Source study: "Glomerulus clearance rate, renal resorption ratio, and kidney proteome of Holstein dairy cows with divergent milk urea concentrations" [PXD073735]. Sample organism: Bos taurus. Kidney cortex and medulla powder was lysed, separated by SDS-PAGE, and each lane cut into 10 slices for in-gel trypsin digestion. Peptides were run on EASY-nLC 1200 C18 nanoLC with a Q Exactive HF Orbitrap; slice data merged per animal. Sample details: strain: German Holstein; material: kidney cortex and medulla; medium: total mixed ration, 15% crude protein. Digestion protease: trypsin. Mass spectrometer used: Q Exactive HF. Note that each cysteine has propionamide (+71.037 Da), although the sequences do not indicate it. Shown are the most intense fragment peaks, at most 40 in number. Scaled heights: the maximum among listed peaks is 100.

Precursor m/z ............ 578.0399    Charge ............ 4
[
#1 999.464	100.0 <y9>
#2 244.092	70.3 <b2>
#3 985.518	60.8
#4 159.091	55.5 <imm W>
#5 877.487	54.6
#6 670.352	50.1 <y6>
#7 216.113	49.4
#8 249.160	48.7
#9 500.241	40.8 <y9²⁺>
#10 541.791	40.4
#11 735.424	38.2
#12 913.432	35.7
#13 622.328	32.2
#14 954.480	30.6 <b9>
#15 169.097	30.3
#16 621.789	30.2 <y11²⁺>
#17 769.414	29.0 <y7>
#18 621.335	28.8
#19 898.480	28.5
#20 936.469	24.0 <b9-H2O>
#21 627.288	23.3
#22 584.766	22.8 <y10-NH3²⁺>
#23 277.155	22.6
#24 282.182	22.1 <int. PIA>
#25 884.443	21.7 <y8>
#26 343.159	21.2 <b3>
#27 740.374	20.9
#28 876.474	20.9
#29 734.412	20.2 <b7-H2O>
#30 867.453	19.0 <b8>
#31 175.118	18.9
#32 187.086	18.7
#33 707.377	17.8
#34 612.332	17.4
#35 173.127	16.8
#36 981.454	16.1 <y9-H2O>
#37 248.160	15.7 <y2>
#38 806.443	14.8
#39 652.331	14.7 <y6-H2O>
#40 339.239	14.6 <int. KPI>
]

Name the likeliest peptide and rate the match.
  DQVKPIADSLGWN[Deamidated]DVGDHLTK: 0.99